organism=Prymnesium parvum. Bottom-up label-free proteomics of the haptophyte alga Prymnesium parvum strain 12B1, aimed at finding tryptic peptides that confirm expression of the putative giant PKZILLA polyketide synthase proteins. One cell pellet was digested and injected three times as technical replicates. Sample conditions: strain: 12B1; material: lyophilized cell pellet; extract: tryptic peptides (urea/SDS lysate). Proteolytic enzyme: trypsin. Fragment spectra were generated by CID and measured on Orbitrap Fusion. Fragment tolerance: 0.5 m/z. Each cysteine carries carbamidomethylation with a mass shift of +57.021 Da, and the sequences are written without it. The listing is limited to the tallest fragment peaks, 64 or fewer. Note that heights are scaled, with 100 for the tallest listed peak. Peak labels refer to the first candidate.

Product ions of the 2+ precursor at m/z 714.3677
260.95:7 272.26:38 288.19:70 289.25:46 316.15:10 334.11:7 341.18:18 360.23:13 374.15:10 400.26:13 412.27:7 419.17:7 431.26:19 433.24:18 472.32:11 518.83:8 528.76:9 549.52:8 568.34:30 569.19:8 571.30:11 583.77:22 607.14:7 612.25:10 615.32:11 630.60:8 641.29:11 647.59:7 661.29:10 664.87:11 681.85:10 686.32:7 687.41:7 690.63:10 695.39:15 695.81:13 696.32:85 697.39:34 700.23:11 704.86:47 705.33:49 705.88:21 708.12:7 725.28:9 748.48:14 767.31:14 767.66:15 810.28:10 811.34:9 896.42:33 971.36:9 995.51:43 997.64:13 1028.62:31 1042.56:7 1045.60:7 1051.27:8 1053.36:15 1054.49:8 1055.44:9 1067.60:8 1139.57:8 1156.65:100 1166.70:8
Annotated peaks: 360.23 = y3, 431.26 = y4, 568.34 = y5, 696.32 = y6, 767.31 = y7, 896.42 = y8, 995.51 = y9, 664.87 = y12++, 334.11 = b3, 433.24 = b4, 661.29 = b6, 997.64 = b9, 1139.57 = b11, 316.15 = b3-H2O, 705.33 = precursor-H2O++, 569.19 = y5 iso1, 697.39 = y6 iso1
Proposed sequence: VSFVVEAQHAANR, probability 99%
Modifications: none; Theoretical neutral mass: 1426.7317 Da; Mass error: -7.6 ppm; Explained intensity: 35%; From protein: Uncharacterized protein (AB1Y20_012749, A0AB34IIR4); Position in protein: 70-82